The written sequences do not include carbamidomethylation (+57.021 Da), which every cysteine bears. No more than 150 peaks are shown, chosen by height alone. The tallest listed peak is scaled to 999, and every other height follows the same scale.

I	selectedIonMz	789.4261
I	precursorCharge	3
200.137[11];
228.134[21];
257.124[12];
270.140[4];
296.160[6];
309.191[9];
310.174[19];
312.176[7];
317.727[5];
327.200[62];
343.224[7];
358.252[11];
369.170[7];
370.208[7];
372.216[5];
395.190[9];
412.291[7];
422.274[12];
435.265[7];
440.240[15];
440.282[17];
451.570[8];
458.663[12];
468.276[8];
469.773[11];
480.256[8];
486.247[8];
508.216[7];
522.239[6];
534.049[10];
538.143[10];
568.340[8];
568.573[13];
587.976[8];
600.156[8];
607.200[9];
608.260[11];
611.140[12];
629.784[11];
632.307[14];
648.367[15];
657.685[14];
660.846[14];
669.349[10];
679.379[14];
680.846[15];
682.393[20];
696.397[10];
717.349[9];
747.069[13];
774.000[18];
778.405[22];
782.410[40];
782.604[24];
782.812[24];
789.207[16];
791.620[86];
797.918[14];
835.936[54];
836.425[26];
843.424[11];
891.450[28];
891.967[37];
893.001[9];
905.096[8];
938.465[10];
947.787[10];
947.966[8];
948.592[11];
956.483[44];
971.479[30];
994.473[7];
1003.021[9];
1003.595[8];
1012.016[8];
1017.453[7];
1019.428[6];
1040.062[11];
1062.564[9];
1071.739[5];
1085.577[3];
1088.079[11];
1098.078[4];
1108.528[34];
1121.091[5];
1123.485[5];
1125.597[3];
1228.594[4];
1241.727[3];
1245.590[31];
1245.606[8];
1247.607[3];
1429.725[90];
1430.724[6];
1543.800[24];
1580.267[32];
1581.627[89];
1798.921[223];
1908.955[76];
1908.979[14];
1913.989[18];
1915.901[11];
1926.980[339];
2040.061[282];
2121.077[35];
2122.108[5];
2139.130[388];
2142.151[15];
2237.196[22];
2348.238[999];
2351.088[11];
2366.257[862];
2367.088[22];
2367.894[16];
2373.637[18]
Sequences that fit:
* QVVIQQQIAIHHQQQFQHR 0.99
Modifications: none
Elemental formula: C104H164N36O28
Calculated monoisotopic mass: 2365.2516 Da
Error: +2.1 ppm
Explained intensity: 54%
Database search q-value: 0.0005
Protein: Polyhomeotic-like protein 1 (Phc1, Q64028)
Residues: 392-410
Organism: Mus musculus
Observed mass: 2365.256 Da
Peaks accounted for:
* 200.137 = a2
* 228.134 = b2
* 309.191 = b3-H2O
* 310.174 = b3-NH3
* 312.176 = y2
* 327.200 = b3
* 370.208 = internal IQQ
* 412.291 = a4
* 422.274 = b4-H2O
* 440.240 = y3
* 440.282 = b4
* 486.247 = y7²⁺
* 522.239 = internal HQQQ
* 568.340 = b5
* 679.379 = b6-NH3
* 696.397 = b6
* 835.936 = y13²⁺
* 843.424 = y6
* 891.450 = y14-NH3²⁺
* 971.479 = y7
* 1012.016 = y16-NH3²⁺
* 1088.079 = b18-NH3²⁺
* 1108.528 = y8
* 1228.594 = y9-NH3
* 1245.590 = y9
* 1429.725 = y11
* 1430.724 = y11+i
* 1798.921 = y14
* 1926.980 = y15
* 2040.061 = y16
* 2122.108 = y17-NH3
* 2139.130 = y17
* 2366.257 = p

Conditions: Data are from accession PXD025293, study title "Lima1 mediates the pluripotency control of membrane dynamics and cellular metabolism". The sample material stems from Mus musculus. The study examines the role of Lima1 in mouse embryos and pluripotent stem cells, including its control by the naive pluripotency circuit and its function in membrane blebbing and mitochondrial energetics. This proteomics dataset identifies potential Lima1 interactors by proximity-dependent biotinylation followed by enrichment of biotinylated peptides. Sample details: treatment: proximity-dependent biotinylation of Lima1 interactors; extract: anti-biotin antibody enrichment of biotinylated peptides. The proteins were cleaved with trypsin. Instrument: timsTOF Pro. Where isotope peaks gave a fragment's charge, it was converted to its singly charged m/z.